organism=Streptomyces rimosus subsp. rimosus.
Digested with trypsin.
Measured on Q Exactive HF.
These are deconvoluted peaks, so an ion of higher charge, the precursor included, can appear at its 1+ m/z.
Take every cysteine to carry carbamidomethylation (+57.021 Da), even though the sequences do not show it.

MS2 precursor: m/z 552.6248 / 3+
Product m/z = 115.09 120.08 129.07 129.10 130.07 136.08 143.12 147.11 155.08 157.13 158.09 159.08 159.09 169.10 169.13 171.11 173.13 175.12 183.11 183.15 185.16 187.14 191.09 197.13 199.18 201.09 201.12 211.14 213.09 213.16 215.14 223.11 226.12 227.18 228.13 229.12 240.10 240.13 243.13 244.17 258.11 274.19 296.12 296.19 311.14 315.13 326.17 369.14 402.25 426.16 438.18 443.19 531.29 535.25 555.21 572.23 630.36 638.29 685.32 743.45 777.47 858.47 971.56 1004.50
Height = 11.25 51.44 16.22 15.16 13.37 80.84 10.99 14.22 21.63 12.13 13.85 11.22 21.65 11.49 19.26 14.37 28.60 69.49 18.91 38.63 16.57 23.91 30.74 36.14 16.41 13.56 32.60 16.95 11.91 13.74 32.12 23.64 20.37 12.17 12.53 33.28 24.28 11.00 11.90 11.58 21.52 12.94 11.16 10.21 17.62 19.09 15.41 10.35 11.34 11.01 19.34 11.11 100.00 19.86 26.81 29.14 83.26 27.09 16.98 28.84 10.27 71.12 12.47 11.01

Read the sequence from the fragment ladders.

Neutral precursor mass: 1654.853 Da, from m/z 552.6248 at charge 3+.

y ladder (C-terminus first), start = water + proton (19.018):
y1 175.12: +156.10 = R
y2 274.19: +99.07 = V
y3 402.25: +128.06 = Q
y4 531.29: +129.04 = E
y5 630.36: +99.07 = V
y6 743.45: +113.09 = L/I
y7 858.47: +115.02 = D
y8 971.56: +113.09 = L/I
Last y -> MH+ (whole peptide): 684.30 = residues not identified by this step

From the N-terminus, the b series, with one proton (1.007) as its origin:
b2 258.11: +257.10 = possibly A + W, or C(+57.02) + P, or E + Q (order not shown)
b3 315.13: +57.02 = G
b4 443.19: +128.06 = Q
b5 572.23: +129.04 = E
b6 685.32: +113.09 = L/I

The steps fix [257.10]GQELLDLVEQVR, where a mass stands for residues that they leave open. I and L are not distinguished.

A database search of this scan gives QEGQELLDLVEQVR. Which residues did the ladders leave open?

QE accounts for the 257.10 gap (calc. 257.101).
Calculated mass 1654.853 Da; observed 1654.853 Da.

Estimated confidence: 0.99
Peak identities:
m/z 158.09: y(1)-NH3
m/z 175.12: y(1)
m/z 240.10: b(2)-H2O
m/z 258.11: b(2)
m/z 274.19: y(2)
m/z 315.13: b(3)
m/z 402.25: y(3)
m/z 426.16: b(4)-NH3
m/z 443.19: b(4)
m/z 531.29: y(4)
m/z 555.21: b(5)-NH3
m/z 572.23: b(5)
m/z 630.36: y(5)
m/z 685.32: b(6)
m/z 743.45: y(6)
m/z 858.47: y(7)
m/z 971.56: y(8)